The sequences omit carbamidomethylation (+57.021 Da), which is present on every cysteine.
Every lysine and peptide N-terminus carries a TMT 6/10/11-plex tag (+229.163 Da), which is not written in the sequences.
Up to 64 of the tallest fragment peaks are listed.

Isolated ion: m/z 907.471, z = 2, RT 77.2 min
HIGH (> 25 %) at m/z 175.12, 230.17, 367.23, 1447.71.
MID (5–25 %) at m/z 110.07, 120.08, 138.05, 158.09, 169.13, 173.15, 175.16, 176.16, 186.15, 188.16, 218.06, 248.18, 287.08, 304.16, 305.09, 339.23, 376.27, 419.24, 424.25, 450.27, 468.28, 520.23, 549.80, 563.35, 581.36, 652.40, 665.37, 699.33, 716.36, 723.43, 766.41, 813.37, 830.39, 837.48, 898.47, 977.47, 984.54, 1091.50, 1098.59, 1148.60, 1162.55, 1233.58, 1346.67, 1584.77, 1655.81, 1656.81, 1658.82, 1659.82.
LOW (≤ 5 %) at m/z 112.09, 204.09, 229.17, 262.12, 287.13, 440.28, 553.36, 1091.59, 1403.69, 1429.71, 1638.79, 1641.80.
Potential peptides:
1. HTLAANFNPVSEER (confident)
Modifications: only the fixed ones; Share of listed intensity explained: 68%; Bond coverage: 11 of 13; From protein: Cation-dependent mannose-6-phosphate receptor (M6pr, P24668); Location: 149-162; Organism: Mus musculus; Neutral mass: 1812.927 Da
Annotation: immonium H = 110.07; immonium R-NH3 = 112.09; immonium F = 120.08; y(1)-NH3+ = 158.09; y(1)+ = 175.12; whole tag = 230.17; NF internal = 262.12; y(2)-NH3+ = 287.13; y(2)+ = 304.16; a(1)+ = 339.23; b(1)+ = 367.23; a(2)+ = 440.28; b(2)-H2O+ = 450.27; b(2)+ = 468.28; y(4)+ = 520.23; b(8)++ = 549.80; a(3)+ = 553.36; b(3)-H2O+ = 563.35; b(3)+ = 581.36; b(4)+ = 652.40; y(6)-NH3+ = 699.33; y(6)+ = 716.36; b(5)+ = 723.43; y(7)-NH3+ = 813.37; y(7)+ = 830.39; b(6)+ = 837.48; parent-H2O++ = 898.47; y(8)+ = 977.47; b(7)+ = 984.54; y(9)+ = 1091.50; b(8)+ = 1098.59; y(10)+ = 1162.55; y(11)+ = 1233.58; y(12)+ = 1346.67; y(13)-H2O+ = 1429.71; y(13)+ = 1447.71

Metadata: The sample comes from Mus musculus. Conditions of this sample: material: primary lung fibroblasts; tmt channels: control, hypoosmotic, hyperosmotic, low temperature, high temperature (duplicates) mixed in one run. Protease: trypsin. Data were collected with HCD fragmentation on Q Exactive.